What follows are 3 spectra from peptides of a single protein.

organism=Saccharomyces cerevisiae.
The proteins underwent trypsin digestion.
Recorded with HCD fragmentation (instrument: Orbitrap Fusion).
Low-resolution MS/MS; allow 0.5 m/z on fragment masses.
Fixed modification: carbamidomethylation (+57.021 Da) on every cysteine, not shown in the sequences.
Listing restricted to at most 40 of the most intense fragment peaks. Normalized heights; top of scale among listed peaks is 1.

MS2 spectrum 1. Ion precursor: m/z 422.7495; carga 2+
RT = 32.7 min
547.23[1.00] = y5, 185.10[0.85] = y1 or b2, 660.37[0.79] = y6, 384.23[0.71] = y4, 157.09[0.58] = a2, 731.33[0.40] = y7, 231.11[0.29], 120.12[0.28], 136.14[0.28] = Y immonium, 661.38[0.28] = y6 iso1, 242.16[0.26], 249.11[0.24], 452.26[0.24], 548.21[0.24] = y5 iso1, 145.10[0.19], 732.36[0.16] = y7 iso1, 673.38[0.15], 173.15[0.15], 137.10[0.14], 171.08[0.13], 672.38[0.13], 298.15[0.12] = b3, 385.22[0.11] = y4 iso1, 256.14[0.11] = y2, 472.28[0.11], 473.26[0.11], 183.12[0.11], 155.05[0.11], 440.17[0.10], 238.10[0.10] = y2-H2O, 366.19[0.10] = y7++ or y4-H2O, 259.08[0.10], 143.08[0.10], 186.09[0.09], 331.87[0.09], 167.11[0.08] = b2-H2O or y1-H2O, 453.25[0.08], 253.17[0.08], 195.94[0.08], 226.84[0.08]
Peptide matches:
#1 LALYGAAR(+10.01) (prob. 99%)

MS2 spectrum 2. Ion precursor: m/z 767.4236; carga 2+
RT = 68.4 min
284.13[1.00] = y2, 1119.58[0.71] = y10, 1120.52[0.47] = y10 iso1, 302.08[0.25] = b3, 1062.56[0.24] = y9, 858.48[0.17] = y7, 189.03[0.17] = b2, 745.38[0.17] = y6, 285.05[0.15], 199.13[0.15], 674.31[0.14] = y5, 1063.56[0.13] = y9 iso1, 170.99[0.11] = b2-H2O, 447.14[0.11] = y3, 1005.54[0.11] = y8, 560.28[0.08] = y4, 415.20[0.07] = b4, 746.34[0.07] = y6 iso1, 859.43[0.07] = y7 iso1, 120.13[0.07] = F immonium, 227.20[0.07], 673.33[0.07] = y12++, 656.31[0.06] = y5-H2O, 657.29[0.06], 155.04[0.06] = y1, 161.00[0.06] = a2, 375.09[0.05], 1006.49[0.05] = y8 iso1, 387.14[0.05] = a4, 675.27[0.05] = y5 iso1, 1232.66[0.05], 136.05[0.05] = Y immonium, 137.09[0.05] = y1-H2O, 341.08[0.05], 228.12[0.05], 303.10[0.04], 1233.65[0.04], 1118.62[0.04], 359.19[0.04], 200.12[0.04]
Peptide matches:
#1 STIIGGFLANLYEK(+8.01) (prob. 99%)

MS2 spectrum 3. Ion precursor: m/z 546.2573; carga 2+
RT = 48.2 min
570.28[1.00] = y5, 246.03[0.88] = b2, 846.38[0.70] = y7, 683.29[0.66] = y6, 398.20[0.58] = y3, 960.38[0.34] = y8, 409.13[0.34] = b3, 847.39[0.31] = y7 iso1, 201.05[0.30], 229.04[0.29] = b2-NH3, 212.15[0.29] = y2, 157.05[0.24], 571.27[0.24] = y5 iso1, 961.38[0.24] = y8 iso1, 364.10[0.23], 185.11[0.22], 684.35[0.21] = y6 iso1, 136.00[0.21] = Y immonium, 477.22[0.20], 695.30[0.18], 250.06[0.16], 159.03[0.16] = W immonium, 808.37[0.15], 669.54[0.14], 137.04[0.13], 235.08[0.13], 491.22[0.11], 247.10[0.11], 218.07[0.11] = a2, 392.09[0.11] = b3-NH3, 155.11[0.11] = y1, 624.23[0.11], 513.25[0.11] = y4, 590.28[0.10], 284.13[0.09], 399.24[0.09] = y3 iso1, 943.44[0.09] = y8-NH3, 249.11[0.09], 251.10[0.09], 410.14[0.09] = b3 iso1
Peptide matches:
#1 MNYLGDWGK(+8.01) (prob. 99%)

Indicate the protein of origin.
Arginine--tRNA ligase, cytoplasmic (YDR341C, Q05506).

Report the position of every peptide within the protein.
STIIGGFLANLYEK (165-178), MNYLGDWGK (186-194), LALYGAAR (582-589).

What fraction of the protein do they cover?
31 of the 607 residues, or 5%.